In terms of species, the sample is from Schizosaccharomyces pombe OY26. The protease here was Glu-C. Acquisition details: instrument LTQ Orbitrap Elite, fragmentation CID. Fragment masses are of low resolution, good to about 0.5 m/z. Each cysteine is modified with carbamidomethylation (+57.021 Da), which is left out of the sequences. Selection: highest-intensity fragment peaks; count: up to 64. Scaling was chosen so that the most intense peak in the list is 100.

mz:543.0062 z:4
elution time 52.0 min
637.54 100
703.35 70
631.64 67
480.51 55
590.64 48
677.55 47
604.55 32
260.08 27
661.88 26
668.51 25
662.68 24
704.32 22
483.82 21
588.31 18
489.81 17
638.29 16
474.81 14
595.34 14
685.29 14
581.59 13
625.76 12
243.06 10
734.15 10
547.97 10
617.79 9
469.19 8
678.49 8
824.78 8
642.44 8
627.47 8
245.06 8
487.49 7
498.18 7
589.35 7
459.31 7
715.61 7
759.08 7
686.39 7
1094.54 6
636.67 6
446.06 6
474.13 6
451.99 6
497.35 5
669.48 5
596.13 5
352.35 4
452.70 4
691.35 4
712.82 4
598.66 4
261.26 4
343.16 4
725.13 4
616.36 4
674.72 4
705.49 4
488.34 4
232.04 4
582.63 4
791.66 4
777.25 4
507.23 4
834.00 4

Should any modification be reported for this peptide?
The answer is no.

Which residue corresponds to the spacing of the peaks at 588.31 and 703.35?
For a gap of 115.04, the match is aspartate (D), with residue mass 115.03.

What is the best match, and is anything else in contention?
  VCPANWHKGSDTIDTKNPE | 99%

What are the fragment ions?
a2: 232.04
y2: 245.06
b2: 260.08
y6^2+: 352.35
y8^2+: 459.31
y4-H2O: 469.19
b13^3+: 489.81
b8^2+: 497.35
y15^3+: 581.59
y5: 588.31
y5 isotope: 589.35
b16^3+: 604.55
b11-H2O^2+: 617.79
y17^3+: 637.54
b12-H2O^2+: 668.51
b12^2+: 677.55
y6-H2O: 685.29
y6: 703.35
y6 isotope: 704.32
b13^2+: 734.15
b14^2+: 791.66

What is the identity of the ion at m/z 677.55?
The signal at m/z 677.55 is annotated b12^2+: the first 12 residues (VCPANWHKGSDT), charge 2+.

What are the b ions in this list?
b2, b8, b12, b13, b14 and b16.

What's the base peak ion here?
That peak, m/z 637.54, is y17^3+: the last 17 residues (PANWHKGSDTIDTKNPE), charge 3+.

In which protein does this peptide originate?
Peroxiredoxin tpx1 (tpx1, O74887), residues 168 to 186.